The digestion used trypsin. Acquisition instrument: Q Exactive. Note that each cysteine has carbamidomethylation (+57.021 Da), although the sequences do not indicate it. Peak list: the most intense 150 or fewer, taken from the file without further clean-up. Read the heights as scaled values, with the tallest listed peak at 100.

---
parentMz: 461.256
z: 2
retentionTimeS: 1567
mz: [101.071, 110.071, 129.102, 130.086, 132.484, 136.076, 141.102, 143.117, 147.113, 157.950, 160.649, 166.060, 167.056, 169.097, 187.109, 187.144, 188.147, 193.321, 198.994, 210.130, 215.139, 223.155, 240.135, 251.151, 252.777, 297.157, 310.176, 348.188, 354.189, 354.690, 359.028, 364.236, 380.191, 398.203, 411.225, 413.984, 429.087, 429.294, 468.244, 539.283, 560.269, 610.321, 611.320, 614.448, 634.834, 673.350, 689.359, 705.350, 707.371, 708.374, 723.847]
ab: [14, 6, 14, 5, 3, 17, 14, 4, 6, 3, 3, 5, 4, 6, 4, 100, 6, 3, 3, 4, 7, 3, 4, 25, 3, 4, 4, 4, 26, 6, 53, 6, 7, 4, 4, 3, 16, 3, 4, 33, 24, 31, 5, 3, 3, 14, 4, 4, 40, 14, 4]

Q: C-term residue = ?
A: The residue is lysine (K).

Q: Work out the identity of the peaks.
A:
m/z 147.113: y1 +K
m/z 310.176: y2 +Y
m/z 411.225: y3 +T
m/z 468.244: y4 +G
m/z 539.283: y5 +A
m/z 610.321: y6 +A
m/z 707.371: y7 +P
m/z 354.189: y7++
m/z 215.139: b2 +TL
m/z 129.102: y1-H2O
m/z 130.086: y1-NH3
m/z 689.359: y7-H2O
m/z 187.144: a2
m/z 141.102: PA-CO internal
m/z 169.097: PA internal
m/z 240.135: PAA internal
m/z 297.157: PAAG internal
m/z 398.203: PAAGT internal
m/z 136.076: Imm-Y
m/z 188.147: a2 M+1
m/z 354.690: y7++ M+1
m/z 611.320: y6 M+1
m/z 708.374: y7 M+1

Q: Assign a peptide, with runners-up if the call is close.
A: TLPAAGTYK 0.99

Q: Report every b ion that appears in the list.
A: b2.

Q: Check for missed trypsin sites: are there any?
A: Missed cleavages: none.

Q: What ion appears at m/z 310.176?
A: The identity of the m/z 310.176 peak is y2: the last 2 residues (YK), charge 1+.